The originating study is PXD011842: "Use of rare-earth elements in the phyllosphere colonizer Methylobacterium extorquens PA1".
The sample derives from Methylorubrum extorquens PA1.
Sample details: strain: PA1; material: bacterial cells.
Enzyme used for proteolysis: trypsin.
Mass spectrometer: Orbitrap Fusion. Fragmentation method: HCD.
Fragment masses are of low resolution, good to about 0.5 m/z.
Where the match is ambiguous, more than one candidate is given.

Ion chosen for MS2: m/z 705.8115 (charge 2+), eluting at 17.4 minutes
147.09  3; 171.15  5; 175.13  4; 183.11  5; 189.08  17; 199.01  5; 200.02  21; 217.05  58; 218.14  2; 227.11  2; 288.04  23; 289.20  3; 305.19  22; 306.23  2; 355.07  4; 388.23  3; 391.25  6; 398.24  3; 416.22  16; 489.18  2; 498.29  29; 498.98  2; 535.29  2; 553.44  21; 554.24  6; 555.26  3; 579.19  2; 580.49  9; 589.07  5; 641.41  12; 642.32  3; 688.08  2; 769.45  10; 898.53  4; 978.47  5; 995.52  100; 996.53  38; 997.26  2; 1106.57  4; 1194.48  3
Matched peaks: 175.13 y1 +R; 391.25 y3 +SE; 641.41 y5 +SY; 769.45 y6 +Q; 898.53 y7 +E; 995.52 y8 +P; 498.29 y8 2+; 1194.48 y10 +AQ; 217.05 b2 +SE; 288.04 b3 +A; 416.22 b4 +Q; 978.47 y8-NH3; 1106.57 y9-NH3; 553.44 y9-H2O 2+; 199.01 b2-H2O; 398.24 b4-H2O; 189.08 a2; 388.23 a4; 996.53 y8 isotope
Candidate: SEAQPEQSYSER - very strong, 99%
Mods: none
Molecular formula: C57H87N17O25
Calculated mass: 1409.6059 Da
Intensity explained: 77%
Backbone bonds with an ion: 8 of 11
Taxon: Methylorubrum extorquens
Neutral mass: 1409.608 Da
Residues whose order the peaks leave open: S1-E2, S8-Y9, S10-E11